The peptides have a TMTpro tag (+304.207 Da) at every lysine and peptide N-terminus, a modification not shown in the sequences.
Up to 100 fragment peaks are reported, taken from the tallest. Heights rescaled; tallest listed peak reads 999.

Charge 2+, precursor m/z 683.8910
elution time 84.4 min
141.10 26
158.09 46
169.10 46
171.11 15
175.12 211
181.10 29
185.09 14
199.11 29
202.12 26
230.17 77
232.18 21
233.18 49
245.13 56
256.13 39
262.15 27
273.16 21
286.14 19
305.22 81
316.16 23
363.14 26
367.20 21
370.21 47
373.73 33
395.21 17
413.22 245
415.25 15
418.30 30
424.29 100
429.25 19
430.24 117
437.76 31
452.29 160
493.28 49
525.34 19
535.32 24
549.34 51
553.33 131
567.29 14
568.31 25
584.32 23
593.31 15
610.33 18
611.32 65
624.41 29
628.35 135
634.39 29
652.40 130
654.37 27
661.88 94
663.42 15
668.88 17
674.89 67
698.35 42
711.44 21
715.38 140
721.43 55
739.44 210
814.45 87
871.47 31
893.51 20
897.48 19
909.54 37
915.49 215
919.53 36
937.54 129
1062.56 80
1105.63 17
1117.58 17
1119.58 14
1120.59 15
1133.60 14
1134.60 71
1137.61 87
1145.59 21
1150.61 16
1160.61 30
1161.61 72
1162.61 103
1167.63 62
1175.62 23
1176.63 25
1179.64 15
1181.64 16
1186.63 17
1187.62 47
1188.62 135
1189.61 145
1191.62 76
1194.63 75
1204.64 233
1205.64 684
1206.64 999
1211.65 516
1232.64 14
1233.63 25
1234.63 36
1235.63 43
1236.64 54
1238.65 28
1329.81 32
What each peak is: {"158.09": "y1-NH3", "175.12": "y1", "245.13": "y2-NH3", "256.13": "int PAS", "262.15": "y2", "286.14": "int SPT", "305.22": "whole tag", "316.16": "y3-NH3", "367.20": "int PTPA", "413.22": "y4-NH3", "424.29": "a1", "430.24": "y4", "452.29": "b1", "525.34": "a2", "535.32": "b2-H2O", "553.33": "b2", "610.33": "y6-H2O", "611.32": "y6-NH3", "624.41": "a3", "628.35": "y6", "634.39": "b3-H2O", "652.40": "b3", "674.89": "parent-H2O++", "698.35": "y7-NH3", "711.44": "a4", "715.38": "y7", "721.43": "b4-H2O", "739.44": "b4", "814.45": "y8", "897.48": "y9-H2O", "909.54": "a6", "915.49": "y9", "919.53": "b6-H2O", "937.54": "b6", "1105.63": "b8"}
Top candidate: FTVSPTPASR
Estimated confidence: confident, 99%
Close rivals: none close
Elemental formula: C55[13C]7H100N14[15N]2O18
Monoisotopic mass: 1365.7577 Da
Mass error: +7.1 ppm
Explained intensity: 37%
Protein: Serine/threonine-protein kinase LMTK1 (Aatk, Q80YE4)
Location: 1328-1337
Species: Mus musculus

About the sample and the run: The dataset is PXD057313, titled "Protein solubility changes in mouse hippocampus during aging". The sample was sourced from Mus musculus. Recorded for this sample: run type: fraction series; material: hippocampus; fraction: 1. Cleaved with trypsin. Instrument used: Orbitrap Exploris 480. Fragmentation used: HCD.